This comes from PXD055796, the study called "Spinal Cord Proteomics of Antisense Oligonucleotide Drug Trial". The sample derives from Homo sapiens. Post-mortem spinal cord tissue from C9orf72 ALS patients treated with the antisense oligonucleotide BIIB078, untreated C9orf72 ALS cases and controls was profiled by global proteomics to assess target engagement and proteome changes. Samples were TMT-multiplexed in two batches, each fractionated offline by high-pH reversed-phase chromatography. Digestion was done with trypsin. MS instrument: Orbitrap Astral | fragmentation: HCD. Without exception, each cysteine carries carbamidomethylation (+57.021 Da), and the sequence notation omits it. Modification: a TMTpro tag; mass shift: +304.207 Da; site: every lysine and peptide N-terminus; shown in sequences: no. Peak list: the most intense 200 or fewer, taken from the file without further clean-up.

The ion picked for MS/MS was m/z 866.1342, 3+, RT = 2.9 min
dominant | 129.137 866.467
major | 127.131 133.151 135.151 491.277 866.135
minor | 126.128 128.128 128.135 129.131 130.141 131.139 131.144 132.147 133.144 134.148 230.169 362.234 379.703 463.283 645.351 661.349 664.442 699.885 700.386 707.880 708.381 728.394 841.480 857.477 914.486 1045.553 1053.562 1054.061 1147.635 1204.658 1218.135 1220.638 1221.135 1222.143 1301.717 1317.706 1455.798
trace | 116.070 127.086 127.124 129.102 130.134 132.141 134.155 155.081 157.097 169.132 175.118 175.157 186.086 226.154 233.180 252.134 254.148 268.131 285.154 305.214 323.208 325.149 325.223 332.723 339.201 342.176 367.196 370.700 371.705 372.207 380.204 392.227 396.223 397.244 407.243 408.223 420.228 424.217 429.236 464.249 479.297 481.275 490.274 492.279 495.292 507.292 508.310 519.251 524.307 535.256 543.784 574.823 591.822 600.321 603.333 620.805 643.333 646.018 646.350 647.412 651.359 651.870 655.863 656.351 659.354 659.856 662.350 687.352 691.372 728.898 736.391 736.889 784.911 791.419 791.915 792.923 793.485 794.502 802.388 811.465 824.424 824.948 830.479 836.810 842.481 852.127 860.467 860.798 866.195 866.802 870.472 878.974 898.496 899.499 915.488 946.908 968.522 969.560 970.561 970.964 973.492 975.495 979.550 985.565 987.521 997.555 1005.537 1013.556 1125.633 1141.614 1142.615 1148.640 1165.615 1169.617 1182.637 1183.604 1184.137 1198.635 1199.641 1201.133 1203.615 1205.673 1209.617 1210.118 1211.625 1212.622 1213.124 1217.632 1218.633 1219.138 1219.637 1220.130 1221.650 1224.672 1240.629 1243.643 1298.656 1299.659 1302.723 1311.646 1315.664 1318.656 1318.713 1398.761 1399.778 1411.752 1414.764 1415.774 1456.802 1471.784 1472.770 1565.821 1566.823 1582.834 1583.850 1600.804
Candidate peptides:
#1 GEP[+15.9949]GPVGVQGPPGPAGEEGKR: favoured
Observed mass: 2595.381 Da
Labelled peaks: 126.128 [reporter ion], 127.086 [internal-GP-CO], 127.124 [reporter ion], 127.131 [reporter ion], 128.128 [reporter ion], 128.135 [reporter ion], 129.102 [internal-VG-CO], 129.131 [reporter ion], 129.137 [reporter ion], 130.134 [reporter ion], 130.141 [reporter ion], 131.139 [reporter ion], 131.144 [reporter ion], 132.141 [reporter ion], 132.147 [reporter ion], 133.144 [reporter ion], 133.151 [reporter ion], 134.148 [reporter ion], 134.155 [reporter ion], 135.151 [reporter ion], 155.081 [internal-GP], 157.097 [internal-VG], 175.118 [y1+], 186.086 [internal-QG], 252.134 [internal-GPP], 254.148 [internal-GPV], 285.154 [internal-GVQ], 305.214 [whole tag], 332.723 [y3++], 342.176 [internal-GVQG], 362.234 [b1+], 367.196 [internal-P[+15.9949]GPV], 397.244 [y4++], 424.217 [internal-P[+15.9949]GPVG], 463.283 [a2+], 481.275 [y6-H2O++], 490.274 [y6++], 491.277 [b2+], 492.279 [b2+ iso1], 643.333 [b4-H2O+], 647.412 [y3-NH3+], 651.359 [y10++], 661.349 [b4+], 662.350 [b4+ iso1], 664.442 [y3+], 691.372 [y11-NH3++], 699.885 [y11++], 700.386 [y11++ iso1], 728.394 [y12++], 728.898 [y12++ iso1], 793.485 [y4+], 860.467 [p-NH3+++], 860.798 [p-NH3+++ iso1], 866.135 [p+++], 866.467 [p+++ iso1], 866.802 [p+++ iso2], 870.472 [y15++], 914.486 [b7+], 915.488 [b7+ iso1], 968.522 [y17++], 979.550 [y6+], 985.565 [a8+], 1013.556 [b8+], 1053.562 [y19++], 1054.061 [y19++ iso1], 1141.614 [b9+], 1142.615 [b9+ iso1], 1147.635 [y8+], 1148.640 [y8+ iso1], 1198.635 [b10+], 1199.641 [b10+ iso1], 1204.658 [y9+], 1301.717 [y10+], 1302.723 [y10+ iso1], 1398.761 [y11+], 1455.798 [y12+], 1456.802 [y12+ iso1], 1565.821 [y13-H2O+], 1566.823 [y13-NH3+], 1583.850 [y13+]